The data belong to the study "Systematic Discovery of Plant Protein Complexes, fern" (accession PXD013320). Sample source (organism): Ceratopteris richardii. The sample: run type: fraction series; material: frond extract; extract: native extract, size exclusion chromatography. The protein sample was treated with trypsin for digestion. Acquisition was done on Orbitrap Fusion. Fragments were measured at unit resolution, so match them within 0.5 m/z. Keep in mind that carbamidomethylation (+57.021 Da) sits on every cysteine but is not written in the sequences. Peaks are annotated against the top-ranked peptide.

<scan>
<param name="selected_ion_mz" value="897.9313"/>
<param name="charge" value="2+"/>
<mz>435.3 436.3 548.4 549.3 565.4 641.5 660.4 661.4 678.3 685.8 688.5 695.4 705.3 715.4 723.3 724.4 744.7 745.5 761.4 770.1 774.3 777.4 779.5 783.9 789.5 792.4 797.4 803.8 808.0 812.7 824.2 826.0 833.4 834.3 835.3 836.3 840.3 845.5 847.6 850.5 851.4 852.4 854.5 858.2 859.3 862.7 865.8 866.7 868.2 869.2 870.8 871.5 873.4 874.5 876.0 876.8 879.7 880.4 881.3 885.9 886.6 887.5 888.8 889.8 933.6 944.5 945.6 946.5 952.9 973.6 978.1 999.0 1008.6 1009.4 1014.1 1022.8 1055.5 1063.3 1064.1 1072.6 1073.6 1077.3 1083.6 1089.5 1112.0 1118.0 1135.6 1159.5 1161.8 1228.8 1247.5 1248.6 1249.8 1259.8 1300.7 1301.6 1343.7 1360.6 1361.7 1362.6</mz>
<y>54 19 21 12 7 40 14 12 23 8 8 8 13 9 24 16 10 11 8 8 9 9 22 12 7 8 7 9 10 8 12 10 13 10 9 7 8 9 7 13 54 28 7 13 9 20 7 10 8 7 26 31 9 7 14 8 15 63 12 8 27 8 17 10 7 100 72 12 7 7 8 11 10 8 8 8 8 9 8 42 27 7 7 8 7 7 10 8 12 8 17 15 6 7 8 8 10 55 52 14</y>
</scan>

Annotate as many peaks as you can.
435.3 y3; 436.3 y3 M+1; 548.4 y4; 661.4 y5; 695.4 a6; 705.3 b6-H2O; 723.3 b6; 833.4 b7-H2O; 847.6 y7; 851.4 b7; 852.4 b7 M+1; 944.5 y8; 945.6 y8 M+1; 1055.5 y9-NH3; 1072.6 y9; 1073.6 y9 M+1; 1247.5 b11; 1248.6 b11 M+1; 1300.7 y11; 1301.6 y11 M+1; 1343.7 b12-NH3; 1360.6 b12; 1361.7 b12 M+1

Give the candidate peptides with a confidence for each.
1. DTYDDIQPGEIIPYR | near certain